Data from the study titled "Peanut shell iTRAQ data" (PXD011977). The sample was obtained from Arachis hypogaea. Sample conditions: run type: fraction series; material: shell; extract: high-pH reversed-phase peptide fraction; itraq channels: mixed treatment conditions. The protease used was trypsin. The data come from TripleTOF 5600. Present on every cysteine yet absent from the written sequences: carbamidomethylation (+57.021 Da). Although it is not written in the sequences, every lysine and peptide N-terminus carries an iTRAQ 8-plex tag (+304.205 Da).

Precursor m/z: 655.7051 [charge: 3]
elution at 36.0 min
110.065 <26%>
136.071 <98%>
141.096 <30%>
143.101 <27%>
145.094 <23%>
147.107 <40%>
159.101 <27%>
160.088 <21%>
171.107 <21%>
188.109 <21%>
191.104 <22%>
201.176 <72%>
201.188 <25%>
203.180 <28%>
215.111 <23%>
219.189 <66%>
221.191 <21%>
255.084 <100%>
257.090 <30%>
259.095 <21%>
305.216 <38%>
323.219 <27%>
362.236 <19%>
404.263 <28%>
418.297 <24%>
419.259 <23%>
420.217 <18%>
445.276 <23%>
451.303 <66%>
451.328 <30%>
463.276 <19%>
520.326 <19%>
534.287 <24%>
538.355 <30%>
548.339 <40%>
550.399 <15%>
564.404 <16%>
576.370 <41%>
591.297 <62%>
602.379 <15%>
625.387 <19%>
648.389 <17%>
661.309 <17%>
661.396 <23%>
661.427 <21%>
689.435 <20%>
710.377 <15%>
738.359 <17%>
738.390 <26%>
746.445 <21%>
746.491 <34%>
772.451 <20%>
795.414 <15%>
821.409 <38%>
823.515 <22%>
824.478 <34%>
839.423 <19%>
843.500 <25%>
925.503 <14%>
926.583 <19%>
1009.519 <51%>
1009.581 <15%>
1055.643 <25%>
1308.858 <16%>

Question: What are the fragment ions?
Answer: 451.328 [y1 +K], 538.355 [y2 +S], 625.387 [y3 +S], 772.451 [y4 +F], 843.500 [y5 +A], 419.259 [b1 +N], 534.287 [b2 +D], 591.297 [b3 +G], 738.359 [b4 +F], 839.423 [b5 +T], 1009.519 [b7 +LG], 821.409 [b5-H2O], 710.377 [a4], 305.216 [cleaved tag]

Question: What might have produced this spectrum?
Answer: {"NDGFTLGIAFSSK": "almost certain, 99%"}

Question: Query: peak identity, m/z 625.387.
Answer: m/z 625.387 corresponds to y3, i.e. the last 3 residues (SSK), charge 1+.